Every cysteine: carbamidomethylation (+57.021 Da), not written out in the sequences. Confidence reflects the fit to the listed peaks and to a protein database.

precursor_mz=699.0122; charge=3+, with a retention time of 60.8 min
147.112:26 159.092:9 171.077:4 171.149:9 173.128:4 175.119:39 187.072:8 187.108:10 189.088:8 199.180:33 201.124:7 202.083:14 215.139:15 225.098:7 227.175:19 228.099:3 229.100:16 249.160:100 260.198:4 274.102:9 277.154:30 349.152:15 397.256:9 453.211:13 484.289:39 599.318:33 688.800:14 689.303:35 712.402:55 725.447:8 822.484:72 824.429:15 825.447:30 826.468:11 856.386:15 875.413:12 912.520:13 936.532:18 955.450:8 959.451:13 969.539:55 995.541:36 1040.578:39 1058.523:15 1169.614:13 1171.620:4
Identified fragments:
ion	m/z
a2	249.160
y6	712.402
y9	969.539
y4	484.289
y10	1040.578
IL-CO internal	199.180
y5	599.318
b2	277.154
y1	147.112
IL internal	227.175
y11	1169.614
LDSH internal	453.211
y8	912.520
SGE internal	274.102
y3	397.256
GE internal	187.072
TS internal	189.088
SI internal	201.124
SH internal	225.098
TS-H2O internal	171.077
SI-CO internal	173.128
y2	260.198
Candidate sequences:
- LYTSGESSTEAGSILDSHLK (almost certain, 99%)
Chemical formula: C89H143N23O35
Calculated monoisotopic mass: 2094.0117 Da
Precursor mass error: +1.5 ppm
Intensity explained: 55%
Bonds covered: 11 of 19
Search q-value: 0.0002
Neutral mass: 2094.015 Da
Residues whose order the peaks leave open: L1-Y2, T3-T9, S13-I14

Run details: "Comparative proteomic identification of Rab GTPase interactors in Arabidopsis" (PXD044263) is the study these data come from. The sample analysed here came from Arabidopsis thaliana. Recorded for this sample: strain: Col-0; material: roots; treatment: naphthyl acetic acid; dose: 5 µM; time: 3 days after treatment (17 days growth); medium: 0.3x Murashige and Skoog, 1% sucrose, liquid; extract: anti-GFP co-immunoprecipitation of crosslinked microsomes. Enzymatic digestion was performed using trypsin. The spectra were recorded on Q Exactive.